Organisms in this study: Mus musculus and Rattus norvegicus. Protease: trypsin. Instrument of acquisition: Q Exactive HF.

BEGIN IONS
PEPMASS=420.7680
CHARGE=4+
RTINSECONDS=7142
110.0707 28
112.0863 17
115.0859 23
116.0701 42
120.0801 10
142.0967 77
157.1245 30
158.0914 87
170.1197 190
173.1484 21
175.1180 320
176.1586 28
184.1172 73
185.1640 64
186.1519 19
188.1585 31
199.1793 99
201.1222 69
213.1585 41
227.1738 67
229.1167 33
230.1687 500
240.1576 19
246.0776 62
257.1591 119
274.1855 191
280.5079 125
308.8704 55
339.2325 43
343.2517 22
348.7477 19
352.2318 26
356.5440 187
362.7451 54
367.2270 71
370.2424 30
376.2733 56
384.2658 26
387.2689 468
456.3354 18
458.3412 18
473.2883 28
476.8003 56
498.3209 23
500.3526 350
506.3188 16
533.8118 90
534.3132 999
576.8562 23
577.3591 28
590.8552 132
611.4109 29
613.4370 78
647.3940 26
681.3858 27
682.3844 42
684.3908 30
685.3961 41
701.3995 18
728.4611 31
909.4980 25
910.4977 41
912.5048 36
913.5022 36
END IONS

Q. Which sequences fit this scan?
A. {"(tmt)-HK(tmt)DIDILIVR": 0.99}

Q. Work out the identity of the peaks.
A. 175.12 y1, 274.19 y2, 387.27 y3, 500.35 y4, 613.44 y5, 728.46 y6, 367.23 b1, 184.12 b1(2+), 362.75 b2(2+), 280.51 b3(3+), 476.80 b4(2+), 534.31 b5(2+), 356.54 b5(3+), 590.86 b6(2+), 647.39 b7(2+), 158.09 y1-NH3, 257.16 y2-NH3, 370.24 y3-NH3, 339.23 a1, 185.16 IV-CO internal, 199.18 IL-CO internal, 201.12 DI-CO internal, 213.16 IV internal, 227.17 IL internal, 229.12 DI internal, 473.29 K(tmt)D internal, 701.40 K(tmt)DID internal, 110.07 H immonium, 112.09 R-NH3 immonium, 230.17 intact tag

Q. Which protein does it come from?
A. Isocitrate dehydrogenase [NAD] subunit gamma 1, mitochondrial (Idh3g, P70404, Mus musculus), residues 158 to 167 (shared; other genes: 1).

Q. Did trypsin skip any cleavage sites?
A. 1 left uncut: after K2.

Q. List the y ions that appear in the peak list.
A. y1, y2, y3, y4, y5 and y6.

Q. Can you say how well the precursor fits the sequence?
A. The error is -4.2 ppm, given a calculated m/z of 420.7698.